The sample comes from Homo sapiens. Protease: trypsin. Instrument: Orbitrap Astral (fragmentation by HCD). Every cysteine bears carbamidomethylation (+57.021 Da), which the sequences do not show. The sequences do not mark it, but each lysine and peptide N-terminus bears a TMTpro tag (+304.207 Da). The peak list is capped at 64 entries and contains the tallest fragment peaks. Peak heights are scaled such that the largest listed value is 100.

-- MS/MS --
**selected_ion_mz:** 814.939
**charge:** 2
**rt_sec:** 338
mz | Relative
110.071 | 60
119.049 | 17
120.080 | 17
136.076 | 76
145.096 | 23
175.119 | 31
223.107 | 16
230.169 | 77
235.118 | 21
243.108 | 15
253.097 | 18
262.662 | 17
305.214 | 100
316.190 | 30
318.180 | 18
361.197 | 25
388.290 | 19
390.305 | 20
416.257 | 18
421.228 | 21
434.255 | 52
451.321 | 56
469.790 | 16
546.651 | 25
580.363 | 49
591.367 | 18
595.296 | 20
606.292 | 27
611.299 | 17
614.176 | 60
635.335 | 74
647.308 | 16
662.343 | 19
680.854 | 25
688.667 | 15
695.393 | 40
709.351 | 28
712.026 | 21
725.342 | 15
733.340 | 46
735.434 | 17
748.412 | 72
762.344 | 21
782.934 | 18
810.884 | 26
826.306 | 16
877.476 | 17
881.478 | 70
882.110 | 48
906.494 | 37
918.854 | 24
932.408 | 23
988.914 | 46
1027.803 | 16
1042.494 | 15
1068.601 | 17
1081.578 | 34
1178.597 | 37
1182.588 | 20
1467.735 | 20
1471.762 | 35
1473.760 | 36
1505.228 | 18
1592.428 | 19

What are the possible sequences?
#1 ENSIWDEK: 99%

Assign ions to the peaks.
305.214 → tag ion
434.255 → b1
451.321 → y1
580.363 → y2
635.335 → b3
695.393 → y3
748.412 → b4
881.478 → y4
1081.578 → y6
1178.597 → y7-17

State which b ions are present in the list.
b1, b3 and b4.

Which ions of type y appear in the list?
y1, y2, y3, y4 and y6.

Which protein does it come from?
1-phosphatidylinositol 4,5-bisphosphate phosphodiesterase gamma-2 (PLCG2, P16885), residues 298 to 305.